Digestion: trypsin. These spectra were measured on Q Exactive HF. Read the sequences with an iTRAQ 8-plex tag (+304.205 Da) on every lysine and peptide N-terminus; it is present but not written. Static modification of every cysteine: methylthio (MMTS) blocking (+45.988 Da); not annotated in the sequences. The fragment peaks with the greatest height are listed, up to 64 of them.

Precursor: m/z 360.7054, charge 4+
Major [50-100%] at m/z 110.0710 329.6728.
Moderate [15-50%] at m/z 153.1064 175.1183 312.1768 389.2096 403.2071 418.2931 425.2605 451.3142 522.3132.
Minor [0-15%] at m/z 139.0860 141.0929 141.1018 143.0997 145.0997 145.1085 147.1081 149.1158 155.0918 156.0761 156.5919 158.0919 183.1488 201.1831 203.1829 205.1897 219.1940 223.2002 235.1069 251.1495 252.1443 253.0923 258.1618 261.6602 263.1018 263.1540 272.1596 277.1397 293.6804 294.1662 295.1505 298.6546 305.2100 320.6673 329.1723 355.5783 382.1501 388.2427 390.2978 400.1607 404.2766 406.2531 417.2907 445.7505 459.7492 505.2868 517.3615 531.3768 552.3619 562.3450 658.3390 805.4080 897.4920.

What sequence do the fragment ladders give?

Precursor m/z 360.7054 at 4+ works out to 1438.792 Da neutral mass.

y series, C-terminal residue first, counted from water plus a proton (19.018):
y1 175.1183: +156.1005 = R
y2 312.1768: +137.0585 = H
y3 425.2605: +113.0837 = L/I
y4 522.3132: +97.0527 = P
y? 897.4920: +375.1788 = a gap, not read here
Interval from the last y ion to the full peptide (MH+): 542.31 = possibly H + T, after taking off the terminal +304.21

b series read N-terminus first; origin at a proton (1.007):
b1 406.2531: +405.2458 = T with the terminal +304.21
b3 658.3390: +252.0859 = possibly D + H
b4 805.4080: +147.0690 = F

Given the precursor mass, the b ion at 406.2531 and the y ion at 897.4920 break bonds that are 137.06 apart: H
Given the precursor mass, the b ion at 658.3390 and the y ion at 897.4920 break bonds that are 115.02 apart: D
Given the precursor mass, the b ion at 805.4080 and the y ion at 522.3132 break bonds that are 113.09 apart: L/I

The peptide that matches is THDFLPIHR, with a calculated mass of 1438.799 Da. The mass differences alone cannot distinguish L from I.

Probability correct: 99%
Peaks accounted for:
175.1183 y1
312.1768 y2
156.5919 y2²⁺
425.2605 y3
522.3132 y4
261.6602 y4²⁺
897.4920 y7
406.2531 b1
272.1596 b2²⁺
658.3390 b3
329.6728 b3²⁺
805.4080 b4
403.2071 b4²⁺
459.7492 b5²⁺
158.0919 y1-NH3
294.1662 y2-H2O
295.1505 y2-NH3
505.2868 y4-NH3
263.1540 b2-H2O²⁺
320.6673 b3-H2O²⁺
235.1069 internal-DF-CO
251.1495 internal-IH
253.0923 internal-HD
263.1018 internal-DF
400.1607 internal-HDF
110.0710 imm. H
305.2100 tag ion